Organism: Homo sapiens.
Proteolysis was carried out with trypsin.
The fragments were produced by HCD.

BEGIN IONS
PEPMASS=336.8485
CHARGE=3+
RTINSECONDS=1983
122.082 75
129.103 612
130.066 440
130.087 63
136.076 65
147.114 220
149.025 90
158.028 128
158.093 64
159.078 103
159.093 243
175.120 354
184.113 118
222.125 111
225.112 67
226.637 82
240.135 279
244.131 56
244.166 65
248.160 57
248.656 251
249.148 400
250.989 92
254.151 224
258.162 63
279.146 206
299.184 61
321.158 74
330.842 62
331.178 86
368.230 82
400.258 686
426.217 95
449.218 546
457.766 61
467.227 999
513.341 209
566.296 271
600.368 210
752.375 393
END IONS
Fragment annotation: y1 = 175.12, y3 = 467.23, y4 = 566.30, y5 = 752.38, b3(2+) = 222.13, y1-NH3 = 158.09, y2-NH3 = 321.16, y3-H2O = 449.22, y3-H2O(2+) = 225.11, b2-NH3 = 240.14, b3-NH3 = 426.22, p-H2O(3+) = 330.84, imm(Y) = 136.08, imm(W) = 159.09
What it could be: {"QKWVEYR": "confident"}
Elemental formula: C47H69N13O12
Theoretical neutral mass: 1007.5189 Da
Explained intensity: 43%
Bonds covered: 4 of 6
Source protein: Cytohesin-interacting protein (CYTIP, O60759)
Protein positions: 187-193
Species: Homo sapiens
Precursor neutral mass: 1007.524 Da
Residues the ladder does not order: Q1-K2, E5-Y6